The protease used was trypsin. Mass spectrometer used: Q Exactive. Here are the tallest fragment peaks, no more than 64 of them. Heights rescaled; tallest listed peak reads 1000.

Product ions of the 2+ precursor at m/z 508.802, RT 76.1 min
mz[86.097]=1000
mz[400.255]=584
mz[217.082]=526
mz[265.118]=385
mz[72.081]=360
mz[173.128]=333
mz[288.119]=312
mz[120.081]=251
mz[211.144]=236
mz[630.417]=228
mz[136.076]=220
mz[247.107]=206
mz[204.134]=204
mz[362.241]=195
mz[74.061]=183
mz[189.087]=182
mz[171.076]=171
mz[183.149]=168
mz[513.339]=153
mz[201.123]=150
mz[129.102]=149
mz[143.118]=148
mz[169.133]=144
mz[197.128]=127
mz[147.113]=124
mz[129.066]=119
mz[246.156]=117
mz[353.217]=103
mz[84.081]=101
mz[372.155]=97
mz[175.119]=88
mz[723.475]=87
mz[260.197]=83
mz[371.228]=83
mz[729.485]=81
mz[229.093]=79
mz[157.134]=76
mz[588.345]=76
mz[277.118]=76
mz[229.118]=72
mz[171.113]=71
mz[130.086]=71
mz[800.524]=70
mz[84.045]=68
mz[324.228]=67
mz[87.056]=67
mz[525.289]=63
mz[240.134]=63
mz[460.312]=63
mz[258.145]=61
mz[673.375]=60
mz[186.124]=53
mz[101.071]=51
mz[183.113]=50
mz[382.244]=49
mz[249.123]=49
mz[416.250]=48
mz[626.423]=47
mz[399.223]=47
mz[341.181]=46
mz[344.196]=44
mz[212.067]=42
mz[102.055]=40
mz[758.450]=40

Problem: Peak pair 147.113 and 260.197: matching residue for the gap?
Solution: The distance between the peaks is 113.084, which fits the residue mass of leucine or isoleucine (L/I), 113.084.

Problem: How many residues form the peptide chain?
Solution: The peptide has 10 residues.

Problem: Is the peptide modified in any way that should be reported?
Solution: No reportable modification.

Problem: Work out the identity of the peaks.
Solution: 72.081 (V immonium), 74.061 (a1), 84.081 (K-NH3 immonium), 86.097 (L/I immonium), 129.102 (y1-H2O), 130.086 (y1-NH3), 147.113 (y1), 189.087 (a2), 217.082 (b2), 240.134 (internal GIS-H2O), 258.145 (internal GIS), 260.197 (y2), 288.119 (b3), 371.228 (internal GISL), 460.312 (y4), 630.417 (y6), 729.485 (y7), 800.524 (y8)

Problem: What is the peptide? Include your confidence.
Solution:
* TDAVGISLIK [0.99]

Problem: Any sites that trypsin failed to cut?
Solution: There are none.